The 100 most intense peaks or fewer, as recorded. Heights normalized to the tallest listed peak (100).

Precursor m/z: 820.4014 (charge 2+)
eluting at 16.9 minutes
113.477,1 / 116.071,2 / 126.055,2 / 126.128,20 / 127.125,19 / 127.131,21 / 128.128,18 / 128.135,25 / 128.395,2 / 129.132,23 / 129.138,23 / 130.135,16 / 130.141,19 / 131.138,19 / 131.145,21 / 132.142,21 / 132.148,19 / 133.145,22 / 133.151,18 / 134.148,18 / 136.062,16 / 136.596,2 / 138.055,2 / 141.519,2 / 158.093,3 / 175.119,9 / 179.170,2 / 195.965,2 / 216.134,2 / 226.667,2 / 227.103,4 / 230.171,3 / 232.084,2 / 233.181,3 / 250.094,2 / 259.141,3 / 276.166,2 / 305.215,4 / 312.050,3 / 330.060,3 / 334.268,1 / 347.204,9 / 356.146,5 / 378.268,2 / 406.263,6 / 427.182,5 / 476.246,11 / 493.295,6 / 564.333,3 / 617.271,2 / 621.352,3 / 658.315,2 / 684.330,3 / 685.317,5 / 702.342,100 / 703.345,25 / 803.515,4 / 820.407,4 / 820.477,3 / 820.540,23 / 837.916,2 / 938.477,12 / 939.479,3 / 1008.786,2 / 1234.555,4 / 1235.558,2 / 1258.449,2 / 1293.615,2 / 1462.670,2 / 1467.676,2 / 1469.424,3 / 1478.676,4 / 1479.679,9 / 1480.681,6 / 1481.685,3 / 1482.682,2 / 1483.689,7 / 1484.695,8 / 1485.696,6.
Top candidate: [TMTpro]-TSAGTTDPEEATR (confidence 99%)
Theoretical neutral mass: 1638.8021 Da
Share of listed intensity explained: 80%
Precursor neutral mass: 1638.788 Da
Residues whose order the peaks leave open: T5-D7, P8-E9
Fragment annotation: 175.119 = y1, 276.166 = y2, 347.204 = y3, 476.246 = y4, 702.342 = y6, 1234.555 = y12, 406.263 = b1, 493.295 = b2, 564.333 = b3, 621.352 = b4, 938.477 = b7, 1293.615 = b10, 158.093 = y1-NH3, 259.141 = y2-NH3, 684.330 = y6-H2O, 685.317 = y6-NH3, 378.268 = a1, 820.407 = parent(2+), 227.103 = internal-PE, 356.146 = internal-PEE, 427.182 = internal-PEEA, 305.215 = intact tag, 126.128 = reporter ion, 127.125 = reporter ion, 127.131 = reporter ion, 128.128 = reporter ion, 128.135 = reporter ion, 129.132 = reporter ion, 129.138 = reporter ion, 130.135 = reporter ion, 130.141 = reporter ion, 131.138 = reporter ion, 131.145 = reporter ion, 132.142 = reporter ion, 132.148 = reporter ion, 133.145 = reporter ion, 133.151 = reporter ion, 134.148 = reporter ion, 703.345 = y6 isotope, 939.479 = b7 isotope, 1235.558 = y12 isotope

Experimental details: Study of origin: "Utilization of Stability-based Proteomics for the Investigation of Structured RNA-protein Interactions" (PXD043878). Source organism: Homo sapiens. The sample: strain: LNCaP; material: nuclear lysate. Protease: trypsin. The peptide ions were fragmented by HCD; the mass spectrometer was Orbitrap Exploris 480.